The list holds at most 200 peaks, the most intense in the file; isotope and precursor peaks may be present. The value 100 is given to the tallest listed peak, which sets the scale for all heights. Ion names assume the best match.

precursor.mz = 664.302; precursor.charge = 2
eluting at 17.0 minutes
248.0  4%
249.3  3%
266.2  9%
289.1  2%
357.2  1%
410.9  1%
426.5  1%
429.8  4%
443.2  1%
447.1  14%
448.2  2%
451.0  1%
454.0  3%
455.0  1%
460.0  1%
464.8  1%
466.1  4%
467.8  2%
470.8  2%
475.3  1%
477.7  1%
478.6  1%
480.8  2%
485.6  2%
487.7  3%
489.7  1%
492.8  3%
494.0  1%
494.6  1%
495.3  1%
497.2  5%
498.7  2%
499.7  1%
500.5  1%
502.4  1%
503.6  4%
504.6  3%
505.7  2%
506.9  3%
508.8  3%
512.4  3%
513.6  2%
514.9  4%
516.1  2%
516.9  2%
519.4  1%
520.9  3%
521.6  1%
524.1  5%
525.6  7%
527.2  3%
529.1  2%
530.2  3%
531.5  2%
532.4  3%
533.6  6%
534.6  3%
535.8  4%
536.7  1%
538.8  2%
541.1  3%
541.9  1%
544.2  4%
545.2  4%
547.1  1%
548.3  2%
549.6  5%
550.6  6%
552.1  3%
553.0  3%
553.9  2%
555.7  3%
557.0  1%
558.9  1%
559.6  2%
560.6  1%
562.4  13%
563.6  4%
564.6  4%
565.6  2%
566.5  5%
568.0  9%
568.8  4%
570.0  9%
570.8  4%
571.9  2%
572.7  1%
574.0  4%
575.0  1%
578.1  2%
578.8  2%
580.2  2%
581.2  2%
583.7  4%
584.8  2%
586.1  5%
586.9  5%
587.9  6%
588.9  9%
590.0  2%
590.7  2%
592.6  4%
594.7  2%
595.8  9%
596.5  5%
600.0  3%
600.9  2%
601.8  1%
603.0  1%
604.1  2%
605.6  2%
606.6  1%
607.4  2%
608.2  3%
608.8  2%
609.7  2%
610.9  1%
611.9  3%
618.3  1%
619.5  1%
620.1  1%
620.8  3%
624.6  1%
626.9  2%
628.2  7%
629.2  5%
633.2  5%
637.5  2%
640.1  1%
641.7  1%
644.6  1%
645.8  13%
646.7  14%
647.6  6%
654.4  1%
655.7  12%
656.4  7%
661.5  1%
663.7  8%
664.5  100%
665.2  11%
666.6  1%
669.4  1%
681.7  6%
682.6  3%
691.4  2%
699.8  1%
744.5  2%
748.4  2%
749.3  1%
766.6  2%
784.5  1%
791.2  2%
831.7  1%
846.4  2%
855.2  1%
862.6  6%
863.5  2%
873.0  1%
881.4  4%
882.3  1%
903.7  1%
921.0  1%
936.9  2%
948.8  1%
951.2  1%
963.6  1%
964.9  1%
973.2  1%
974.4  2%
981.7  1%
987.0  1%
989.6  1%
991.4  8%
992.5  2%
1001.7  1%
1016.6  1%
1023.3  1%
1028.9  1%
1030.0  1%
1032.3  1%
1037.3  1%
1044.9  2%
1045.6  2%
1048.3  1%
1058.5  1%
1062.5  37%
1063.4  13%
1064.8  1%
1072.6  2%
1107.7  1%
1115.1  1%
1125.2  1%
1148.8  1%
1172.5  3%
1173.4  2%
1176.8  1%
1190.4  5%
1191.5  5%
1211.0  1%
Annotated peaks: 289.1 (y3+ +GGR), 447.1 (y5+ +GT), 562.4 (y6+ +N[+0.9840]), 691.4 (y7+ +E), 862.6 (y9+ +NG), 991.4 (y10+ +E), 1062.5 (y11+ +A), 1190.4 (y12+ +K), 595.8 (y12++), 266.2 (b2+ +HK), 466.1 (b4+ +AE), 881.4 (b8+), 544.2 (y6-H2O+), 545.2 (y6-NH3+), 248.0 (b2-H2O+), 655.7 (prec-H2O++), 863.5 (y9+ isotope), 882.3 (b8+ isotope), 992.5 (y10+ isotope), 1063.4 (y11+ isotope)
Proposed sequence: HKAENGEN[+0.9840]GTGGR
Confidence: 0.99
Modifications: deamidation on N8; Elemental formula: C51H82N20O22; Monoisotopic mass: 1326.5913 Da; Explained intensity: 22%; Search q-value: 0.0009; Precursor neutral mass: 1326.589 Da; Order not fixed by the main ion series: N5-G6, G9-T10, G11-R13

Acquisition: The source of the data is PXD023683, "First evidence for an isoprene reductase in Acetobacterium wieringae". Experimental condition: organism: enrichment culture (Acetobacterium wieringae and Comamonas sp.); material: cells; medium: H2/bicarbonate minimal medium; treatment: isoprene; time: 10 days. Enzyme: trypsin. The spectra come from Orbitrap Fusion Lumos, and fragmentation was by HCD. Fragment m/z values are accurate only to about 0.5.